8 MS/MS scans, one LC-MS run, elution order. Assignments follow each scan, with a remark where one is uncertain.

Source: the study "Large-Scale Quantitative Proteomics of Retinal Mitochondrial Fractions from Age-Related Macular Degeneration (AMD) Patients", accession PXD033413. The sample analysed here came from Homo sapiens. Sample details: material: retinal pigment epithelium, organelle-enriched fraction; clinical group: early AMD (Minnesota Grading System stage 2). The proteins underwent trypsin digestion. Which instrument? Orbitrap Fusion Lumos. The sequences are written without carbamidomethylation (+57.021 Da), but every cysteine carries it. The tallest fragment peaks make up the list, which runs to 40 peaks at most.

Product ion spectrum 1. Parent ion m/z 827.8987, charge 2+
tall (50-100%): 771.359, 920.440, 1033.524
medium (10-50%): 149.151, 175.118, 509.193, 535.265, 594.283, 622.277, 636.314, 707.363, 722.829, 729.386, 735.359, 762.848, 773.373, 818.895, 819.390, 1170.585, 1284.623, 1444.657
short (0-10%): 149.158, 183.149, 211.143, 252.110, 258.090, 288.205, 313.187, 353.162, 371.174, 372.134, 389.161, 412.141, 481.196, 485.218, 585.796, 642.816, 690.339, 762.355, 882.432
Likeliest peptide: LPCNHIFHTSCLR, probability 99%
Elemental formula: C71H111N23O19S2
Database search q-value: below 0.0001
Species: Homo sapiens
Precursor neutral mass: 1653.783 Da
Order taken from the database: S10-C11
Fragment matches: 175.118 is y1 | 288.205 is y2 | 535.265 is y4 | 636.314 is y5 | 773.373 is y6 | 920.440 is y7 | 1033.524 is y8 | 1170.585 is y9 | 585.796 is y9^2 | 1284.623 is y10 | 642.816 is y10^2 | 1444.657 is y11 | 722.829 is y11^2 | 771.359 is y12^2 | 211.143 is b2 | 371.174 is b3 | 485.218 is b4 | 622.277 is b5 | 735.359 is b6 | 882.432 is b7 | 762.355 is y12-H2O^2 | 762.848 is y12-NH3^2 | 353.162 is b3-H2O | 183.149 is a2 | 594.283 is a5 | 707.363 is a6 | 818.895 is p-H2O^2 | 819.390 is p-NH3^2 | 252.110 is internal NH | 258.090 is internal PC | 372.134 is internal PCN | 412.141 is internal CNH | 509.193 is internal PCNH

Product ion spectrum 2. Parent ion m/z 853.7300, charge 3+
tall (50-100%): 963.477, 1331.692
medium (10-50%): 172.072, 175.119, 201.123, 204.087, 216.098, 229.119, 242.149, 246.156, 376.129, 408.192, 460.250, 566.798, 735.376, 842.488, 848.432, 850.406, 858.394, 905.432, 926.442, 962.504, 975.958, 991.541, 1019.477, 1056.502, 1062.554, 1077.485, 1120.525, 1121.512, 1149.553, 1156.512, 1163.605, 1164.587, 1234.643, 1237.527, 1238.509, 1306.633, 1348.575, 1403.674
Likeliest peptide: EKPGPEMANMAPSVTNNTDLTDAR, probability 90%
Elemental formula: C104H171N31O40S2
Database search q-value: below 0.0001
Species: Homo sapiens
Precursor neutral mass: 2558.168 Da
Order taken from the database: E1-A11, S13-V14, N17-D22
Fragment matches: 175.119 is y1 | 246.156 is y2 | 905.432 is y8 | 1019.477 is y9 | 1120.525 is y10 | 1306.633 is y12 | 1403.674 is y13 | 1156.512 is b11

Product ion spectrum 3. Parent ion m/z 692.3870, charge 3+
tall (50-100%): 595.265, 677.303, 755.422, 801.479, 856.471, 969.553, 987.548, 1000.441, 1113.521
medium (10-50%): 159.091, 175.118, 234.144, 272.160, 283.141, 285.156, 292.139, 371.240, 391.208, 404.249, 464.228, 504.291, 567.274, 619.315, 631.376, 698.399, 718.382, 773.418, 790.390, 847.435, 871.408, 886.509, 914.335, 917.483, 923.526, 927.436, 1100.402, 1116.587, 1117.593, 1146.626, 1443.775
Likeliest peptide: LKPGHVLDVEGEGLNLGISK, probability 90%
Elemental formula: C92H155N25O29
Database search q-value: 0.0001
Species: Homo sapiens
Precursor neutral mass: 2074.139 Da
Order taken from the database: L1-K2, P3-V6, L7-V9, G11-E12, G13-L14, N15-L16, G17-I18, S19-K20
Fragment matches: 234.144 is y2 | 404.249 is y4 | 631.376 is y6 | 801.479 is y8 | 987.548 is y10 | 1116.587 is y11 | 1443.775 is y14 | 917.483 is y18^2 | 285.156 is internal GLN | 292.139 is internal PGH | 391.208 is internal PGHV | 504.291 is internal PGHVL | 619.315 is internal PGHVLD | 1117.593 is y11 M+1
Looks chimeric with: LATQLTGPVMPVR [z=2] - 175.118 is y1 | 371.240 is y3 | 698.399 is y6 | 755.422 is y7 | 856.471 is y8 | 969.553 is y9

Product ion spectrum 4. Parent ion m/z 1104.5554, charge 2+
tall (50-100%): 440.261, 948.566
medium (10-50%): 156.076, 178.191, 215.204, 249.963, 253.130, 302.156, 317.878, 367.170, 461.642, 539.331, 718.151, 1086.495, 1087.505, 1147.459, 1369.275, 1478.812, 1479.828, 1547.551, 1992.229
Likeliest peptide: MVAADNQDTSNLPQLAVPAPR, probability 90%
Elemental formula: C93H154N28O32S
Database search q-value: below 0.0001
Species: Homo sapiens
Precursor neutral mass: 2207.096 Da
Order taken from the database: M1-A3, A4-Q7, D8-N11, P13-A16, P18-R21
Fragment matches: 440.261 is y4 | 539.331 is y5 | 948.566 is y9 | 1478.812 is y14 | 302.156 is b3 | 1147.459 is b11 | 1479.828 is y14 M+1

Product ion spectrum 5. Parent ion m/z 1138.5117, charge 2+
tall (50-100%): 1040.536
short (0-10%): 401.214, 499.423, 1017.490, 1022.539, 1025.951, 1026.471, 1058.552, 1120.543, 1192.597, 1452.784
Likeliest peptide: STSTALPPREDDSSQSPNACR, probability 60%
Precursor neutral mass: 2275.009 Da
Fragment matches: 1040.536 is b10 | 1022.539 is b10-H2O

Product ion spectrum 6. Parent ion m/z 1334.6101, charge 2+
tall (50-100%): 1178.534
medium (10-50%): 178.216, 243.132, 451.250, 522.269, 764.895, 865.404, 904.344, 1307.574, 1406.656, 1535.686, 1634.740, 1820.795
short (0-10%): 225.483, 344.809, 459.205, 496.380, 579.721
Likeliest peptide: LEETLDFGEVEVEPSEVEDFEAR, probability 90%
Elemental formula: C116H174N26O46
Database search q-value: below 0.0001
Species: Homo sapiens
Precursor neutral mass: 2667.206 Da
Order taken from the database: L1-E2, E3-F7, G8-E9, P14-E16, V17-D19, F20-R23
Fragment matches: 522.269 is y4 | 865.404 is y7 | 1178.534 is y10 | 1307.574 is y11 | 1406.656 is y12 | 1535.686 is y13 | 1634.740 is y14 | 1820.795 is y16 | 243.132 is b2 | 459.205 is internal ETLD

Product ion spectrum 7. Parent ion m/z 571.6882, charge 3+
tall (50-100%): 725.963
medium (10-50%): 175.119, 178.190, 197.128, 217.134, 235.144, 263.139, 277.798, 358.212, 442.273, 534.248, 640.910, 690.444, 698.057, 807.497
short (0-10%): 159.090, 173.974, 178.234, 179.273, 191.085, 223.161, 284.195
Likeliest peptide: VYAVGAAVILAQLLRR, probability 90%
Elemental formula: C79H137N23O19
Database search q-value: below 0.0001
Species: Homo sapiens
Precursor neutral mass: 1712.043 Da
Order taken from the database: G5-R15
Fragment matches: 175.119 is y1 | 640.910 is y12^2 | 690.444 is y13^2 | 725.963 is y14^2 | 807.497 is y15^2 | 263.139 is b2 | 235.144 is a2 | 284.195 is internal AVI

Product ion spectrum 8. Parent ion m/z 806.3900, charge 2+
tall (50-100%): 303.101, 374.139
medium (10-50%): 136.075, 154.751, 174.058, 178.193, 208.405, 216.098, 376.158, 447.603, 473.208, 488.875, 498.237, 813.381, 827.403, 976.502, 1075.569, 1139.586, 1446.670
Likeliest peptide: (+42.01)-MEAVVNLYQEVM(+15.99)K, probability 90%
Elemental formula: C70H114N16O23S2
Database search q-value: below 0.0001
Species: Homo sapiens
Precursor neutral mass: 1610.765 Da
Order taken from the database: V5-L7, Y8-K13
Fragment matches: 813.381 is y6 | 1139.586 is y9 | 174.058 is b1 | 303.101 is b2 | 374.139 is b3 | 473.208 is b4 | 136.075 is Imm-Y